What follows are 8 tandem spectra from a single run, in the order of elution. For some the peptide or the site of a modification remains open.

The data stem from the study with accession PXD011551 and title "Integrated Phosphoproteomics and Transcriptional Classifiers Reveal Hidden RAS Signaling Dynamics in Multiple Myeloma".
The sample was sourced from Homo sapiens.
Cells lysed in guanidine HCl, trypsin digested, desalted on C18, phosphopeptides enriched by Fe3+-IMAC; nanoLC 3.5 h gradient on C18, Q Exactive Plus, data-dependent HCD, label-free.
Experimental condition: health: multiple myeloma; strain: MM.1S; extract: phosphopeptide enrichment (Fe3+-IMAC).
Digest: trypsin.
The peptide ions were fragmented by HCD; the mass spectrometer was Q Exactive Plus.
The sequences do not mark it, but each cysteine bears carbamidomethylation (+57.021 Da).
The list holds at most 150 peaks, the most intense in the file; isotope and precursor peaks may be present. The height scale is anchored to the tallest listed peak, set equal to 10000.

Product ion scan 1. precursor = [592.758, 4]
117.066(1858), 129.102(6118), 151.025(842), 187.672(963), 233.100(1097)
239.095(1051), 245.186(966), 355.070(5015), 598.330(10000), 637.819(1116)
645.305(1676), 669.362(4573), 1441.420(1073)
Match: GSSSSS[+79.9663]PEHSASSDSTKAPQTPR [25%]; GS[+79.9663]SSSSPEHSASSDSTKAPQTPR [5%]; GSSSS[+79.9663]SPEHSASSDSTKAPQTPR [5%]; GSSS[+79.9663]SSPEHSASSDSTKAPQTPR [5%]; another sequence or form [60%]
Ion assignments for the leading candidate:
- a2, 117.066
- y5, 598.330
- y12 2+, 637.819
- y6, 669.362

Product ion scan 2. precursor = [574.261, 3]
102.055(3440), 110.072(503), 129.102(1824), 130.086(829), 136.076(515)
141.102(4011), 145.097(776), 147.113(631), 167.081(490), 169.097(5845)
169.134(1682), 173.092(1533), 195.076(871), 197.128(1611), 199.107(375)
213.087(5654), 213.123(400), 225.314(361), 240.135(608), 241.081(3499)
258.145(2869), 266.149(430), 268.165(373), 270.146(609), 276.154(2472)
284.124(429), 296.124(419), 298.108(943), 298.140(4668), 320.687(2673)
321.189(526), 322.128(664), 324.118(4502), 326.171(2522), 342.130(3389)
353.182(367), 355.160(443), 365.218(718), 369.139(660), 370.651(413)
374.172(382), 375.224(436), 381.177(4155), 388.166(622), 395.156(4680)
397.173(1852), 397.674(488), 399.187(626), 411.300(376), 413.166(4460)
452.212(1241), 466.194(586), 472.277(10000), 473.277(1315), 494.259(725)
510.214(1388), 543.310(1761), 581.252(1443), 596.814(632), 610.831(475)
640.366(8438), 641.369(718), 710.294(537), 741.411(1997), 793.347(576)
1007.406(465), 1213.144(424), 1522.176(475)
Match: [+42.0106]-S[+79.9663]ETAPAETATPAPVEK [35%]; [+42.0106]-SET[+79.9663]APAETATPAPVEK [35%]; [+42.0106]-SETAPAET[+79.9663]ATPAPVEK [30%]
Ion assignments for the leading candidate:
- immonium E, 102.055
- y1-H2O, 129.102
- y1-NH3, 130.086
- internal AP-CO, 141.102
- internal TA-CO, 145.097
- y1, 147.113
- internal AP, 169.097
- internal PV-CO, 169.134
- internal TA, 173.092
- internal PV, 197.128
- internal TP, 199.107
- internal APA, 240.135
- b2-H3PO4, 241.081
- y2-H2O, 258.145
- internal PAP, 266.149
- internal APV, 268.165
- internal TAP, 270.146
- y2, 276.154
- internal PAE, 298.140
- y6 2+, 320.687
- y6 2+ 13C, 321.189
- internal PVE, 326.171
- b3-H3PO4, 342.130
- internal PAPV, 365.218
- y3, 375.224
- internal ETAP, 399.187
- b4-H3PO4, 413.166
- y4, 472.277
- y4 13C, 473.277
- internal PAPVE, 494.259
- y5, 543.310
- b6-H3PO4, 581.252
- y12-H2O 2+, 596.814
- y6, 640.366
- y6 13C, 641.369
- b7-H3PO4, 710.294
- y7, 741.411

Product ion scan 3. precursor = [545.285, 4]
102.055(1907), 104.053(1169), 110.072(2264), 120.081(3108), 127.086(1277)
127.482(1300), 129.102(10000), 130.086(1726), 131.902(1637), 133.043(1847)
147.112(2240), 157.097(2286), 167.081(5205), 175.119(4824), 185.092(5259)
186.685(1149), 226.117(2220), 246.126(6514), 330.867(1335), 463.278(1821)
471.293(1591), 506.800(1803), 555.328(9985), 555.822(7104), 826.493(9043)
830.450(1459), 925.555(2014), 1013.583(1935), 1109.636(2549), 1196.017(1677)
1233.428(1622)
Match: QKSAS[+79.9663]TLCLPSVGAARPQVK [35%]; QKS[+79.9663]ASTLCLPSVGAARPQVK [25%]; QKSAST[+79.9663]LCLPSVGAARPQVK [25%]
Ion assignments for the leading candidate:
- y1-H2O, 129.102
- y1-NH3, 130.086
- immonium C(cam), 133.043
- y1, 147.112
- y9 2+, 463.278
- y4, 471.293
- y10 2+, 506.800
- y11 2+, 555.328
- y8, 826.493
- y9, 925.555
- y11, 1109.636

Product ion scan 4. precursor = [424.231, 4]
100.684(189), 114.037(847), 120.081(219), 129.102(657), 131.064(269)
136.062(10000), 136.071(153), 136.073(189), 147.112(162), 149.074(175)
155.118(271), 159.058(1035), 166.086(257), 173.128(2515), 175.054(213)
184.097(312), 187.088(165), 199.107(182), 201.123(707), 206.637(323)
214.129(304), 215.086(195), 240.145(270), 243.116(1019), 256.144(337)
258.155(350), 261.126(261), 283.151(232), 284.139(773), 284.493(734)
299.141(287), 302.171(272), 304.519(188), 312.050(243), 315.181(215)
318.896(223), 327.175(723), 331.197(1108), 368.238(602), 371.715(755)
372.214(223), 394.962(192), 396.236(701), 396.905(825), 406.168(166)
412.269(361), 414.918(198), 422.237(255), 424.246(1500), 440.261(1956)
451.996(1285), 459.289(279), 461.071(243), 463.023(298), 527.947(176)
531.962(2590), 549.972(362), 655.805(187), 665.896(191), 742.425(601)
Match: RTS[+79.9663]IISLTPWKPSK [70%]; RTSIIS[+79.9663]LTPWKPSK [15%]; RTSIISLT[+79.9663]PWKPSK [5%]; RT[+79.9663]SIISLTPWKPSK [5%]
Ion assignments for the leading candidate:
- y1-H2O, 129.102
- y1, 147.112
- b2-H2O, 240.145
- b2, 258.155
- b3-H3PO4, 327.175
- y3, 331.197
- y6 2+, 371.715
- y6 2+ 13C, 372.214
- y7 2+, 422.237
- b4-H3PO4, 440.261
- y4, 459.289
- y6, 742.425

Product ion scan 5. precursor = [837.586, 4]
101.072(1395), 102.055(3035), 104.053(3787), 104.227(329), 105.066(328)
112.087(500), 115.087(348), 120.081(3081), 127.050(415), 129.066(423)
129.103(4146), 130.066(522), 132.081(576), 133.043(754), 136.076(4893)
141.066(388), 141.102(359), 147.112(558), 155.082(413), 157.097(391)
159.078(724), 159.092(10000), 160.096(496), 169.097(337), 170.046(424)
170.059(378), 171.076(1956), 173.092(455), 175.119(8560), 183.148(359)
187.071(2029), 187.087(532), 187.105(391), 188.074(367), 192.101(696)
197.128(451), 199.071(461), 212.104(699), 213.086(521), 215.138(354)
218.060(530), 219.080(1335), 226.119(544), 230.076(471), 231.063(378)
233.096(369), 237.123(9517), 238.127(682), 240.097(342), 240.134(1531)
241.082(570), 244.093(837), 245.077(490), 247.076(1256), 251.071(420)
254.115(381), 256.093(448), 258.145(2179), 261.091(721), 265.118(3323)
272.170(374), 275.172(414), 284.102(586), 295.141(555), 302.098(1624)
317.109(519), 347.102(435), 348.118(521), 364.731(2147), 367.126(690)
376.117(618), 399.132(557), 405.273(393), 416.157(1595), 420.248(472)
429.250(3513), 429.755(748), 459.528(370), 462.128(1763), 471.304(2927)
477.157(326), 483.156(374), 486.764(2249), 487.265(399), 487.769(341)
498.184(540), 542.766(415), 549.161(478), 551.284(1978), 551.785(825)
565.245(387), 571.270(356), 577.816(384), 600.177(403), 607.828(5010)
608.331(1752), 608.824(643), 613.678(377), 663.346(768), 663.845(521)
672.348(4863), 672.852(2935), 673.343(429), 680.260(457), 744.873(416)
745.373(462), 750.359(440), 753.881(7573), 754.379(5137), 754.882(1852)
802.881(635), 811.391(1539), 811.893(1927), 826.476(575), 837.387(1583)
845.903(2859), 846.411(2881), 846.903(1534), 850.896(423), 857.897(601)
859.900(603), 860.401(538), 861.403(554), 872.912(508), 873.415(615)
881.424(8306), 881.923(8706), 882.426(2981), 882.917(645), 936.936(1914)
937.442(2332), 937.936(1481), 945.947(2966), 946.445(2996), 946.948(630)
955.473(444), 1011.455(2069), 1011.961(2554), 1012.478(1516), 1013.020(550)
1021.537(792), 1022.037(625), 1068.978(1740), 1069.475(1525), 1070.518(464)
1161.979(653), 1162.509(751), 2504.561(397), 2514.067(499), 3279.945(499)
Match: TYWNDSCGEDMEAS[+79.9663]DYELEDETRPAKR [99%]
Ion assignments:
- immonium E, 102.055
- immonium M, 104.053
- immonium R-NH3, 112.087
- immonium C(cam), 133.043
- immonium Y, 136.076
- internal PA-CO, 141.102
- internal GE-CO, 159.078
- immonium W, 159.092
- immonium W 13C, 160.096
- internal PA, 169.097
- y1, 175.119
- internal GE, 187.071
- internal GE 13C, 188.074
- internal CG, 218.060
- internal DM-CO, 219.080
- internal ND, 230.076
- internal ME-CO, 233.096
- a2, 237.123
- a2 13C, 238.127
- internal ED, 245.077
- internal DM, 247.076
- internal ME, 261.091
- b2, 265.118
- internal GED, 302.098
- internal NDS, 317.109
- internal CGE, 347.102
- y6 2+, 364.731
- internal EDM, 376.117
- internal WND, 416.157
- y7-H2O 2+, 420.248
- y7 2+, 429.250
- y7 2+ 13C, 429.755
- internal CGED, 462.128
- y4, 471.304
- y8 2+, 486.764
- y8 2+ 13C, 487.265
- y8 2+ 13C2, 487.769
- y9 2+, 551.284
- y9 2+ 13C, 551.785
- b4, 565.245
- y10 2+, 607.828
- y10 2+ 13C, 608.331
- y11-H2O 2+, 663.346
- y11-H2O 2+ 13C, 663.845
- y11 2+, 672.348
- y11 2+ 13C, 672.852
- y12-H2O 2+, 744.873
- y12-NH3 2+, 745.373
- y12 2+, 753.881
- y12 2+ 13C, 754.379
- y12 2+ 13C2, 754.882
- y13-NH3 2+, 802.881
- y13 2+, 811.391
- y13 2+ 13C, 811.893
- y14-H3PO4 2+, 845.903
- y14-H3PO4 2+ 13C, 846.411
- y15-H3PO4 2+, 881.424
- y15-H3PO4 2+ 13C, 881.923
- y15-H3PO4 2+ 13C2, 882.426
- y16-H3PO4 2+, 945.947
- y16-H3PO4 2+ 13C, 946.445
- y16-H3PO4 2+ 13C2, 946.948
- y18-H3PO4 2+, 1068.978
- y18-H3PO4 2+ 13C, 1069.475

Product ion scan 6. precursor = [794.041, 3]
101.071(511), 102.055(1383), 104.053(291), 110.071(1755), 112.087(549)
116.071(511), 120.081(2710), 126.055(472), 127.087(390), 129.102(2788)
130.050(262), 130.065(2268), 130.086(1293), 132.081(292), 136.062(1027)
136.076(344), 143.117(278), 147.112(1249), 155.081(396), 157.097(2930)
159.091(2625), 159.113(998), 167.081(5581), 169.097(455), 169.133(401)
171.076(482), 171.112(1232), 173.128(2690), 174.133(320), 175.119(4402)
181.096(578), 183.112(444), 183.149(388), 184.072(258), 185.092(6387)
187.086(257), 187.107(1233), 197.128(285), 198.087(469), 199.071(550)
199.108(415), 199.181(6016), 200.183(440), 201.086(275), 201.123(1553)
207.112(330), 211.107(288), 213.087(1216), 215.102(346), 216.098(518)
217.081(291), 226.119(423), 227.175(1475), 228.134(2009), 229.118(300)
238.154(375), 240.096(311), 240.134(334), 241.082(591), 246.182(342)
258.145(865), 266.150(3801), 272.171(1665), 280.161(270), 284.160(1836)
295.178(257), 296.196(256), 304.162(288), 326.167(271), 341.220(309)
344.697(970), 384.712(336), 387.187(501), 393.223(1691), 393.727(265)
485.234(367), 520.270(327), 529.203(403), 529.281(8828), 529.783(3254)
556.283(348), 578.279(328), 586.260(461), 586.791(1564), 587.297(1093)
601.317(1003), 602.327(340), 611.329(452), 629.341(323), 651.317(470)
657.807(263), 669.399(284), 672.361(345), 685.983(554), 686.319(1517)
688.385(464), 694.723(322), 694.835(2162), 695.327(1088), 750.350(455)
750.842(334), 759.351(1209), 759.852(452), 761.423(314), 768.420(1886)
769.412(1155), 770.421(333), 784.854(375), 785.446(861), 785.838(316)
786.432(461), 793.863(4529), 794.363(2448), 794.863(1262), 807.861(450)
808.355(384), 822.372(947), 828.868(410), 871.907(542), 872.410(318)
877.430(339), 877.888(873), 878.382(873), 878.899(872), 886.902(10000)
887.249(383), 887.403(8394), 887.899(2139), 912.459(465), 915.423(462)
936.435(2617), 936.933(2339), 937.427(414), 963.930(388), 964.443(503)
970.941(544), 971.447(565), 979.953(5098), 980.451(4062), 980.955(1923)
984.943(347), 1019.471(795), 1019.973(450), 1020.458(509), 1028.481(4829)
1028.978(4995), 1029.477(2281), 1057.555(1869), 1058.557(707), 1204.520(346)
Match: LLPSVWS[+79.9663]ESEDGAGSPPPYRR [98%]
Ion assignments:
- immonium E, 102.055
- immonium R-NH3, 112.087
- immonium Y, 136.076
- internal PS-CO, 157.097
- immonium W, 159.091
- internal SV-CO, 159.113
- internal PS-H2O, 167.081
- internal SV-H2O, 169.097
- y1, 175.119
- internal PS, 185.092
- internal SV, 187.107
- internal AGS-H2O, 198.087
- internal ES-H2O, 199.071
- a2, 199.181
- a2 13C, 200.183
- internal AGS, 216.098
- internal ES, 217.081
- b2, 227.175
- internal PSV-H2O, 266.150
- internal PSV, 284.160
- y5 2+, 344.697
- y6-NH3 2+, 384.712
- y6 2+, 393.223
- y6 2+ 13C, 393.727
- y10-H2O 2+, 520.270
- y10 2+, 529.281
- y10 2+ 13C, 529.783
- y11-NH3 2+, 578.279
- y11 2+, 586.791
- y11 2+ 13C, 587.297
- internal PPPYR, 611.329
- y12 2+, 651.317
- y13-NH3 2+, 686.319
- y5, 688.385
- y13 2+, 694.835
- y14-H2O 2+, 750.350
- y14-NH3 2+, 750.842
- y14 2+, 759.351
- y14 2+ 13C, 759.852
- y6-NH3, 768.420
- y6, 785.446
- y16-H3PO4 2+, 886.902
- y16-H3PO4 2+ 13C, 887.403
- y16-H3PO4 2+ 13C2, 887.899
- y8-NH3, 912.459
- y17-H3PO4 2+, 936.435
- y17-H3PO4 2+ 13C, 936.933
- y17-H3PO4 2+ 13C2, 937.427
- y18-H3PO4 2+, 979.953
- y18-H3PO4 2+ 13C, 980.451
- y18-H3PO4 2+ 13C2, 980.955
- y19-H3PO4 2+, 1028.481
- y19-H3PO4 2+ 13C, 1028.978
- y19-H3PO4 2+ 13C2, 1029.477
- y10, 1057.555
- y10 13C, 1058.557

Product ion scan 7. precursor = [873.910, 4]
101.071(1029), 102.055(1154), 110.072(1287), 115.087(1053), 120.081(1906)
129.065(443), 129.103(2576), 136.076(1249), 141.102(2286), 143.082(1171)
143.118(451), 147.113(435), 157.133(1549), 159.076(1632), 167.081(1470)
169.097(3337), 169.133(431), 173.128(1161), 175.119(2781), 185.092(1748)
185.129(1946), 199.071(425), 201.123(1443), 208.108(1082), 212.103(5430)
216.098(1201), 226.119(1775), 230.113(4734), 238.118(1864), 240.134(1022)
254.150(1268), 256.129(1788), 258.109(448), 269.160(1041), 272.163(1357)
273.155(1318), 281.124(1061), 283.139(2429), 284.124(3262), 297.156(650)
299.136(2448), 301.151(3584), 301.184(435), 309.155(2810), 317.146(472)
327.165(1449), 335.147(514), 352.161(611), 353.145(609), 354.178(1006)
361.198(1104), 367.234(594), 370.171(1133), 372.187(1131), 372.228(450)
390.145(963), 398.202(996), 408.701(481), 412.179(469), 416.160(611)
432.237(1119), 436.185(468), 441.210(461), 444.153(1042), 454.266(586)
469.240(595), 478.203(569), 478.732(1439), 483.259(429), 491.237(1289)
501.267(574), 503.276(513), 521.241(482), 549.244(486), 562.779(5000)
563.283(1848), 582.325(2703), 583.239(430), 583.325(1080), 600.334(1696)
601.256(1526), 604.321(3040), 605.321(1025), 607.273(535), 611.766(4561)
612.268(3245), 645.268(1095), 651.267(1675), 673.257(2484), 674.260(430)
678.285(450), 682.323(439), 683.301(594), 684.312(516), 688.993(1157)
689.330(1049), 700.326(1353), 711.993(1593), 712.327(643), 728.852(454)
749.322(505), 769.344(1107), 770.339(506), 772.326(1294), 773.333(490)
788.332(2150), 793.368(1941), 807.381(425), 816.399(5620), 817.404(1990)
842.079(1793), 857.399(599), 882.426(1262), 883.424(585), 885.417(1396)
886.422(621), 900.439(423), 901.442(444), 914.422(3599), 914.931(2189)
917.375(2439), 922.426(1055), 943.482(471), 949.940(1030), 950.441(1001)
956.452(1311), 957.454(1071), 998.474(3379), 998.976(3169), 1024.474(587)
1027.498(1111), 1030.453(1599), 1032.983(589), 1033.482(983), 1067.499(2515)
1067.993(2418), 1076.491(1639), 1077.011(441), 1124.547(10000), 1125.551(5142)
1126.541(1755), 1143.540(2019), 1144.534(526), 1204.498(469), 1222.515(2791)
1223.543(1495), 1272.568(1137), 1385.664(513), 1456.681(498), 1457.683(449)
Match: ALSQTVPSSGTNGVSLPADCTGAVPAAS[+79.9663]PDTAAWR [90%]
Ion assignments:
- immonium Q, 101.071
- a2, 157.133
- y1, 175.119
- b2, 185.129
- y3-NH3 2+, 208.108
- internal TGA-H2O, 212.103
- internal TGA, 230.113
- internal PAA, 240.134
- b3-H2O, 254.150
- b3, 272.163
- internal PAD, 284.124
- internal SQT-H2O, 299.136
- internal SQT, 317.146
- y2, 361.198
- internal TNGV, 372.187
- internal CTGA, 390.145
- y7 2+, 408.701
- y3, 432.237
- internal PADC, 444.153
- y9-H3PO4 2+, 478.732
- b5-H2O, 483.259
- b5, 501.267
- y4, 503.276
- y11-H3PO4 2+, 562.779
- y11-H3PO4 2+ 13C, 563.283
- b6-H2O, 582.325
- b6-H2O 13C, 583.325
- b6, 600.334
- y5, 604.321
- y5 13C, 605.321
- y11 2+, 611.766
- y11 2+ 13C, 612.268
- y7, 816.399
- y7 13C, 817.404
- y8-H3PO4, 885.417
- y8-H3PO4 13C, 886.422
- y9-H3PO4, 956.452
- y9-H3PO4 13C, 957.454
- y10-H3PO4, 1027.498
- y11-H3PO4, 1124.547
- y11-H3PO4 13C, 1125.551
- y11, 1222.515
- y24-H2O 2+, 1223.543

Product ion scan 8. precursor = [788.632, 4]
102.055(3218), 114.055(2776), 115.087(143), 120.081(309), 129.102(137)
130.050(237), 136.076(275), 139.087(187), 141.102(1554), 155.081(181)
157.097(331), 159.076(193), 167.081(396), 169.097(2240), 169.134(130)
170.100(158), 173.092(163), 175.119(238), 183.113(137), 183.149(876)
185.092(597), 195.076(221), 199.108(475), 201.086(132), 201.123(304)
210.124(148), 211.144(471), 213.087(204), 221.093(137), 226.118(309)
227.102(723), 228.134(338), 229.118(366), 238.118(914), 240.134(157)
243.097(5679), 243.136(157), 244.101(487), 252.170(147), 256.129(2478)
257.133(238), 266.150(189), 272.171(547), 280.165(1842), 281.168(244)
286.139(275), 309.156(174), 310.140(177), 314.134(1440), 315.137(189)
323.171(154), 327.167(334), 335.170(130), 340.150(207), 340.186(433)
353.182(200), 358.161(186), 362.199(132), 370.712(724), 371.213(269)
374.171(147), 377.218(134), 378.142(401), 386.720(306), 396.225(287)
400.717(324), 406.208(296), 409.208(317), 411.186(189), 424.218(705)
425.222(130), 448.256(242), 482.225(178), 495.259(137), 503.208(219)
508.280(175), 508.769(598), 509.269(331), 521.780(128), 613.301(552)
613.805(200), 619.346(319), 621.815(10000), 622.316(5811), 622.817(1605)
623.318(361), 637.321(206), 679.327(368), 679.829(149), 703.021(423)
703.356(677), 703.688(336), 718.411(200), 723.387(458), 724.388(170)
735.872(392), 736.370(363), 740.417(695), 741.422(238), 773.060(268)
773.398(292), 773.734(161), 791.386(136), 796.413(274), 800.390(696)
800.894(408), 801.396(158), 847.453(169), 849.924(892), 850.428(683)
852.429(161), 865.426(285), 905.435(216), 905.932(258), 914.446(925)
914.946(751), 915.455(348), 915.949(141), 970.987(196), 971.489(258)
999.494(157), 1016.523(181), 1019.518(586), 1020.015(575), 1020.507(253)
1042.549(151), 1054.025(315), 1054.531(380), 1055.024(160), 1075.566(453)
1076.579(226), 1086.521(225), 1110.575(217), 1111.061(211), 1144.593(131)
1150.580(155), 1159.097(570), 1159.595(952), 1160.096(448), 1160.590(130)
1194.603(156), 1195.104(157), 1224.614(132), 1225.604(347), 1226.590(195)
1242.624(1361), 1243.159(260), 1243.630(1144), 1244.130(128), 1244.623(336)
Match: [+42.0106]-AEAPASPAPLS[+79.9663]PLEVELDPEFEPQSRPR [99%]
Ion assignments:
- immonium E, 102.055
- b1, 114.055
- immonium F, 120.081
- internal AP-CO, 141.102
- internal SP-CO, 157.097
- internal AS, 159.076
- internal SP-H2O, 167.081
- internal AP, 169.097
- internal AP 13C, 170.100
- internal EA-CO, 173.092
- y1, 175.119
- internal PL-CO, 183.149
- internal SP, 185.092
- internal PE-CO, 199.108
- internal EA, 201.086
- internal EV-CO, 201.123
- internal PL, 211.144
- internal DP, 213.087
- internal PQ, 226.118
- internal PE, 227.102
- internal EV, 229.118
- internal PAS-H2O, 238.118
- internal APA, 240.134
- b2, 243.097
- internal LE, 243.136
- b2 13C, 244.101
- internal PAS, 256.129
- internal PAS 13C, 257.133
- internal PAP, 266.150
- y2, 272.171
- a3, 286.139
- b3, 314.134
- b3 13C, 315.137
- internal APAS, 327.167
- internal EVE-H2O, 340.150
- internal PLE, 340.186
- internal PASP, 353.182
- internal EVE, 358.161
- y6-NH3 2+, 362.199
- y6 2+, 370.712
- y6 2+ 13C, 371.213
- internal PEF, 374.171
- internal PLS[+79.9663], 378.142
- b4, 411.186
- internal PASPA, 424.218
- internal PASPA 13C, 425.222
- b5, 482.225
- y8 2+, 508.769
- y8 2+ 13C, 509.269
- y10-NH3 2+, 613.301
- y10-NH3 2+ 13C, 613.805
- y10 2+, 621.815
- y10 2+ 13C, 622.316
- y10 2+ 13C2, 622.817
- y10 2+ 13C3, 623.318
- y11 2+, 679.327
- y11 2+ 13C, 679.829
- y6-NH3, 723.387
- y6-NH3 13C, 724.388
- y12 2+, 735.872
- y12 2+ 13C, 736.370
- y6, 740.417
- y6 13C, 741.422
- y13-H2O 2+, 791.386
- y13 2+, 800.390
- y13 2+ 13C, 800.894
- y13 2+ 13C2, 801.396
- y14 2+, 849.924
- y14 2+ 13C, 850.428
- y7-NH3, 852.429
- y15-H2O 2+, 905.435
- y15-H2O 2+ 13C, 905.932
- y15 2+, 914.446
- y15 2+ 13C, 914.946
- y15 2+ 13C2, 915.455
- y15 2+ 13C3, 915.949
- y16 2+, 970.987
- y16 2+ 13C, 971.489
- y8-NH3, 999.494
- y8, 1016.523
- y17 2+, 1019.518
- y17 2+ 13C, 1020.015
- y18-H3PO4 2+, 1054.025
- y18-H3PO4 2+ 13C, 1054.531
- y18-H3PO4 2+ 13C2, 1055.024
- y19-H3PO4 2+, 1110.575
- y20-H3PO4 2+, 1159.097
- y20-H3PO4 2+ 13C, 1159.595
- y20-H3PO4 2+ 13C2, 1160.096
- y20-H3PO4 2+ 13C3, 1160.590
- y21-H3PO4 2+, 1194.603
- y21-H3PO4 2+ 13C, 1195.104
- y10-H2O, 1224.614
- y10-NH3, 1225.604
- y10, 1242.624
- y10 13C, 1243.630
- y10 13C2, 1244.623